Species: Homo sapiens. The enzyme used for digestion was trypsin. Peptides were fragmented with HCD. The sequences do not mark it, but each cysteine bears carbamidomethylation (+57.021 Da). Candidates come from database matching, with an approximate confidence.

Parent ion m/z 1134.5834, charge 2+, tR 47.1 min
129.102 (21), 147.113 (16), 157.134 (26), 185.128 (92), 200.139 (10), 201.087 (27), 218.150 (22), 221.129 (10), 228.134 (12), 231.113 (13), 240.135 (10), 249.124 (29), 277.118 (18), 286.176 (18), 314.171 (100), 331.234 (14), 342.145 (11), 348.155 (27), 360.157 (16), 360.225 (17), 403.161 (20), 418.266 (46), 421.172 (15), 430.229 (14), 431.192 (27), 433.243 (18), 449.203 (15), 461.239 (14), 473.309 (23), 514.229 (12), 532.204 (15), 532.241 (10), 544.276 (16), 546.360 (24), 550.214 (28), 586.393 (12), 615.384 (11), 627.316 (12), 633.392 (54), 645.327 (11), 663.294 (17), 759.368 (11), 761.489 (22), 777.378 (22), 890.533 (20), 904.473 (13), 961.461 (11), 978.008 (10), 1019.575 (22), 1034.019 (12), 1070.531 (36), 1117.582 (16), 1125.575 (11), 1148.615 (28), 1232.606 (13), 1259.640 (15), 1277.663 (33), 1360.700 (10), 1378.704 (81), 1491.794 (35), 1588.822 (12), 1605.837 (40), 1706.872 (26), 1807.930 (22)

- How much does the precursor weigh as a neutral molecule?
  First m/z − 1.00728, then × 2: 2267.152 Da.

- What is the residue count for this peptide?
  The peptide has 20 residues.

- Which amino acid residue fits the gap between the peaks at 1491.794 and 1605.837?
  The interval measures 114.043 and matches asparagine (N), residue mass 114.043.

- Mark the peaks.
  147.11: y1+ +K | 218.15: y2+ +A | 331.23: y3+ +L | 418.27: y4+ +S | 546.36: y5+ +K | 633.39: y6+ +S | 761.49: y7+ +K | 890.53: y8+ +E | 1019.58: y9+ +E | 1148.62: y10+ +E | 1277.66: y11+ +E | 1378.70: y12+ +T | 1491.79: y13+ +L | 1605.84: y14+ +N | 1706.87: y15+ +T | 1807.93: y16+ +T | 904.47: y16++ | 978.01: y17++ +F | 185.13: b2+ +IA | 314.17: b3+ +E | 461.24: b4+ +F | 777.38: b7+ +TTN | 129.10: y1-H2O+ | 200.14: y2-H2O+ | 615.38: y6-H2O+ | 1259.64: y11-H2O+ | 1360.70: y12-H2O+ | 1034.02: y18-NH3++ | 544.28: b5-H2O+ | 645.33: b6-H2O+ | 759.37: b7-H2O+ | 157.13: a2+ | 286.18: a3+ | 433.24: a4+ | 1125.58: p-H2O++ | 201.09: internal-AE | 221.13: internal-FT-CO | 228.13: internal-NL | 231.11: internal-FT-H2O | 249.12: internal-FT | 277.12: internal-EF | 348.16: internal-AEF | 430.23: internal-TTNL | 449.20: internal-AEFT

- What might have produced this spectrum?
  IAEFTTNLTEEEEKSKSLAK
ID confidence: 99%
Lower-ranked matches: none

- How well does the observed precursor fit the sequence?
  Compared with the calculated m/z (1134.5839), the error amounts to -0.5 ppm.